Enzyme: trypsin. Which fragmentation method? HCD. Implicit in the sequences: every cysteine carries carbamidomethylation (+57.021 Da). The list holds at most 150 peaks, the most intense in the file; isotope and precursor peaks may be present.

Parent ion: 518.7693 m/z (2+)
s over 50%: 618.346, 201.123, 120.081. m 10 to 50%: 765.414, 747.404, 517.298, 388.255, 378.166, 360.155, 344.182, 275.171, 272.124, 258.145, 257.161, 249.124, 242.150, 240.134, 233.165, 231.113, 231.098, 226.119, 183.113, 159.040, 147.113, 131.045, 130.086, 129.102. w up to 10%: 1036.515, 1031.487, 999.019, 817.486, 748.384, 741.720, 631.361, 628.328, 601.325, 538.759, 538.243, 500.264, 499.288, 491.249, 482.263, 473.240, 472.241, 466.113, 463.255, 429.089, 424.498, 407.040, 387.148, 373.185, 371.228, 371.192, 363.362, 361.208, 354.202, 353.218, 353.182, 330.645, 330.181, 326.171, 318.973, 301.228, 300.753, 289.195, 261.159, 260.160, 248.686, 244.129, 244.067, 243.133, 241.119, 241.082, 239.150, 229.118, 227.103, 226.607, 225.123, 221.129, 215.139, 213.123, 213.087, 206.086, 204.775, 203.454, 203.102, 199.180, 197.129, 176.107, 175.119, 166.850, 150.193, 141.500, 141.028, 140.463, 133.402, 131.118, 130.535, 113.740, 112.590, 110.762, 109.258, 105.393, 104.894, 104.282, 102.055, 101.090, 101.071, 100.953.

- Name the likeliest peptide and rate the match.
  1. [+43.0058]-DLFTELQK (0.99)

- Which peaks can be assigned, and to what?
  147.113: y1 +K
275.171: y2 +Q
388.255: y3 +L
618.346: y5 +TE
765.414: y6 +F
159.040: b1 +[+43.0058]-D
272.124: b2 +L
129.102: y1-18
130.086: y1-17
257.161: y2-18
258.145: y2-17
371.228: y3-17
499.288: y4-18
601.325: y5-17
747.404: y6-18
748.384: y6-17
131.045: a1
244.129: a2
203.102: internal TE-28
213.087: internal TE-18
215.139: internal EL-28
221.129: internal FT-28
225.123: internal EL-18
231.098: internal TE
231.113: internal FT-18
233.165: internal LF-28
242.150: internal LQ
243.133: internal EL
249.124: internal FT
261.159: internal LF
326.171: internal TEL-18
344.182: internal TEL
353.182: internal ELQ-18
360.155: internal FTE-18
371.192: internal ELQ
378.166: internal FTE
472.241: internal TELQ
491.249: internal LFTE
101.071: Q immonium
102.055: E immonium
120.081: F immonium

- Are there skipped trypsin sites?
  Missed sites: 0.

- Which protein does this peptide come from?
  Integrin alpha-L (ITGAL, P20701), residues 322 to 329.